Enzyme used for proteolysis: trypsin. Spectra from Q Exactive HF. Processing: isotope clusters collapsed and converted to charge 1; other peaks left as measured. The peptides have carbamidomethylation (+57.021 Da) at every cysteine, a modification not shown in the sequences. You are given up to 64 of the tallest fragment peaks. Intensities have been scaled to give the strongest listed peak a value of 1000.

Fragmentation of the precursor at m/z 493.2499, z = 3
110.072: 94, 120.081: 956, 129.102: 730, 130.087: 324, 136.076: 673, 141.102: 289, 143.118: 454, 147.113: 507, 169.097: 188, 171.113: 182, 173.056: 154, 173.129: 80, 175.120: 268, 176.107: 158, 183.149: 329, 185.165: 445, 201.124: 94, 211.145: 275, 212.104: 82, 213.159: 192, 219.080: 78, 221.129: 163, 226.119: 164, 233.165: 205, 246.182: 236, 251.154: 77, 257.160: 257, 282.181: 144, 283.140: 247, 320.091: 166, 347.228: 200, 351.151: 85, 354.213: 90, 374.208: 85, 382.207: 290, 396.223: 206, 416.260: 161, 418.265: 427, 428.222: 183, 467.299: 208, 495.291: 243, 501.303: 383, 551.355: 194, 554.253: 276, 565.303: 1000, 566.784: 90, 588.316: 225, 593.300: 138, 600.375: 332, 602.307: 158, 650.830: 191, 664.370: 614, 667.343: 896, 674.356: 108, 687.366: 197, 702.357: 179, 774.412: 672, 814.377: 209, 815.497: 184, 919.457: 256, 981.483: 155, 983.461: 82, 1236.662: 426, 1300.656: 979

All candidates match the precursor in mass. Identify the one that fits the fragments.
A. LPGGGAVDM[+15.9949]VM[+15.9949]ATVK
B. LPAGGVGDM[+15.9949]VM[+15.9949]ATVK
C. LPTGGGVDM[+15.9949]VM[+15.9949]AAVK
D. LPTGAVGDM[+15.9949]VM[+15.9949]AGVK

B; LPAGGVGDM[+15.9949]VM[+15.9949]ATVK. Totals of matched b and y ions: 10 for A, 13 for B, 3 for C and 3 for D.

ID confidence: almost certain, 99%
Fragment assignments: [(129.10, "y1-18"), (130.09, "y1-17"), (147.11, "y1"), (183.15, "a2"), (201.12, "y4-17^2"), (211.15, "b2"), (226.12, "internal PAG"), (246.18, "y2"), (282.18, "b3"), (283.14, "internal PAGG"), (320.09, "internal GDM[+15.9949]"), (347.23, "y3"), (382.21, "internal PAGGV"), (396.22, "b5"), (418.27, "y4"), (467.30, "a6"), (495.29, "b6"), (501.30, "y5-64"), (565.30, "y5"), (600.38, "y6-64"), (664.37, "y6"), (667.34, "b8"), (814.38, "b9"), (919.46, "y9-64"), (983.46, "y9"), (1300.66, "y14-64")]